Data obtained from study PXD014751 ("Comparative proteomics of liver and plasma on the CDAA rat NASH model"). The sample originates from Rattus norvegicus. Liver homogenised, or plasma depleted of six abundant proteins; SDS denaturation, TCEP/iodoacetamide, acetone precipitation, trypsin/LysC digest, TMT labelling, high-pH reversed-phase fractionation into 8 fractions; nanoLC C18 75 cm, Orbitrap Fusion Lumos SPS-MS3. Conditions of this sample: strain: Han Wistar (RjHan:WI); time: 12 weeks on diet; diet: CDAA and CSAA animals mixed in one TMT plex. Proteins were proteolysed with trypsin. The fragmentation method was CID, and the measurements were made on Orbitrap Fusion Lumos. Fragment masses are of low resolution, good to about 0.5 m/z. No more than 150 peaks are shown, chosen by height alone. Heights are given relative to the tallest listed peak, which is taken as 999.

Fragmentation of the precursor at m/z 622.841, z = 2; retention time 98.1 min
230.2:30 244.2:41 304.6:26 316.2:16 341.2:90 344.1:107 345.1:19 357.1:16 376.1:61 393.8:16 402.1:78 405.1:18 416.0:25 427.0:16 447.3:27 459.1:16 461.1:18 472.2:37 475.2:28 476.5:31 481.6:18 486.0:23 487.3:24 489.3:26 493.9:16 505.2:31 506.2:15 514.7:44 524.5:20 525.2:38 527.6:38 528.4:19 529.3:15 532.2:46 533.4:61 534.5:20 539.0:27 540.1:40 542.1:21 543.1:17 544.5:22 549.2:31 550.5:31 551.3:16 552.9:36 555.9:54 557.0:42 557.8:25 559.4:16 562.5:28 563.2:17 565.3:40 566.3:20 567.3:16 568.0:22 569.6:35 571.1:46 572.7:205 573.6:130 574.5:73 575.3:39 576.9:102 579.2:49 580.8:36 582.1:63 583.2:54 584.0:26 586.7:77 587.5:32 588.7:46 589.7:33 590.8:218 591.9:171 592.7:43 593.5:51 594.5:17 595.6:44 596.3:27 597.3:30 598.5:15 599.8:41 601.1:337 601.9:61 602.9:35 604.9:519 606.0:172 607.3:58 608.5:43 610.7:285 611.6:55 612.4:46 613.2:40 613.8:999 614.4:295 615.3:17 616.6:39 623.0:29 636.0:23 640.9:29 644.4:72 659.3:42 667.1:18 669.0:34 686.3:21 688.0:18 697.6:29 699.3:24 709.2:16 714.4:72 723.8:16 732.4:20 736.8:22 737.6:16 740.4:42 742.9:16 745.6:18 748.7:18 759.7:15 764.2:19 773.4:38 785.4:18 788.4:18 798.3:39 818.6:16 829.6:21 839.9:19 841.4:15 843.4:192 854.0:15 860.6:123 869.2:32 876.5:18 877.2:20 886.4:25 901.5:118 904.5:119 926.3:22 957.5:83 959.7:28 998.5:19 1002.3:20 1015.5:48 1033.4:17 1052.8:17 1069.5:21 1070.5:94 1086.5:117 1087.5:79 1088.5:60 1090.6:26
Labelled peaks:
y_3	402.1
y_6	773.4
y_7	901.5
b_1	344.1
b_2	472.2
b_3	601.1
b_4	714.4
b_5	843.4
b_6	957.5
b_7	1070.5
precursor-H2O++	613.8
b_3 isotope	601.9
Ranking:
1. (tmt)-NQELENLR 99%
Mods: a TMT 6/10/11-plex tag on the N-terminus
Molecular formula: C49[13C]4H90N15[15N]O18
Theoretical neutral mass: 1243.6724 Da
Explained intensity: 26%
Backbone bonds with an ion: 7 of 7
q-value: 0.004
Protein's organism: Rattus norvegicus
Measured neutral mass: 1243.667 Da
Order taken from the database: none